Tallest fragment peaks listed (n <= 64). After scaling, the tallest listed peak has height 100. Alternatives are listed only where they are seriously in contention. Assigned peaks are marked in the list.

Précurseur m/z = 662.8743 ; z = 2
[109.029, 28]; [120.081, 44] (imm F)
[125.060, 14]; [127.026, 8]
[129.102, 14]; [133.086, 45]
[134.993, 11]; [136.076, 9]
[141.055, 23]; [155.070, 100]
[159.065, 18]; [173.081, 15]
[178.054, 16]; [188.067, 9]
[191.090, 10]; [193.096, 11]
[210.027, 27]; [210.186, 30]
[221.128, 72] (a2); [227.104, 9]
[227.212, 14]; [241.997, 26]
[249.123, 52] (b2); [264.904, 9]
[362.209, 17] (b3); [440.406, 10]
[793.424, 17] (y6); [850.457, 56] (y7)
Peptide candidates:
#1 TFLLGPFQFVR - 0.90
Mods: none | Backbone bonds with an ion: 4 of 10 | From protein: Probable C-mannosyltransferase DPY19L2 (DPY19L2, Q6NUT2) | Residues: 76-86 | Organism: Homo sapiens | Measured neutral mass: 1323.734 Da | Residues whose order the peaks leave open: T1-F2, P6-R11

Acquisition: The digestion used trypsin. Spectra were acquired on Orbitrap Fusion. These are deconvoluted peaks, so an ion of higher charge, the precursor included, can appear at its 1+ m/z.